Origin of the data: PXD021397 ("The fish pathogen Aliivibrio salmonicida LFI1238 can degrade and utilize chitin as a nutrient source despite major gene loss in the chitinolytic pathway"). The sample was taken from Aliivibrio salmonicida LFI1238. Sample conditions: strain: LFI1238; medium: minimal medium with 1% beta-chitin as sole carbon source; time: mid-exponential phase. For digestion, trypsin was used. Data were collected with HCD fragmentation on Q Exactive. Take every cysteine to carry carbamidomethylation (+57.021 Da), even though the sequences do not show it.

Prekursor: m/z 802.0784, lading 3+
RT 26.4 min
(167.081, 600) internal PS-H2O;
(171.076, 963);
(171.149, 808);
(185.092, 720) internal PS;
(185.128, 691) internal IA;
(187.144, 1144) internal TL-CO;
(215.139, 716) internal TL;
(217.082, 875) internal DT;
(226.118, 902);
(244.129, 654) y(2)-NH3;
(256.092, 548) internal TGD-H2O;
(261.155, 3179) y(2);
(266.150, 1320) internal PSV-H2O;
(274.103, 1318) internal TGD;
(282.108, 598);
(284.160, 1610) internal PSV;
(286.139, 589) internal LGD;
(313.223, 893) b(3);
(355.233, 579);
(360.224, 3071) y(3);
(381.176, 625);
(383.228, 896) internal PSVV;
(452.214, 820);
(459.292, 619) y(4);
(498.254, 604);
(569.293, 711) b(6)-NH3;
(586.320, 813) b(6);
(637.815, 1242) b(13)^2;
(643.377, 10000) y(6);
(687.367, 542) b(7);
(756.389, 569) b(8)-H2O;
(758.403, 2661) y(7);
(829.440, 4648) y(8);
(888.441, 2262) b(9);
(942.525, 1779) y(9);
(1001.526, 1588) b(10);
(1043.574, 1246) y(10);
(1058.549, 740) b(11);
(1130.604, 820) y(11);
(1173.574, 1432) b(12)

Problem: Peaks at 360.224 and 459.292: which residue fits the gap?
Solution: The gap is 99.068, which matches valine (V), residue mass 99.068.

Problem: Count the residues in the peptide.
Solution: 24 residues.

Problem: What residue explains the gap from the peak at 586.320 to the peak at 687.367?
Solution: gap=101.047; residue=threonine (T); residue mass=101.048

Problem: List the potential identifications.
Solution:
#1 KIATGDTSNLGDTSTLADPSVVNK, 0.99

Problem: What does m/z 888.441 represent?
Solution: m/z 888.441 is b(9): the first 9 residues (KIATGDTSN), charge 1+.

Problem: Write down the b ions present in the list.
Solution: b3, b6, b7, b9, b10, b11, b12 and b13.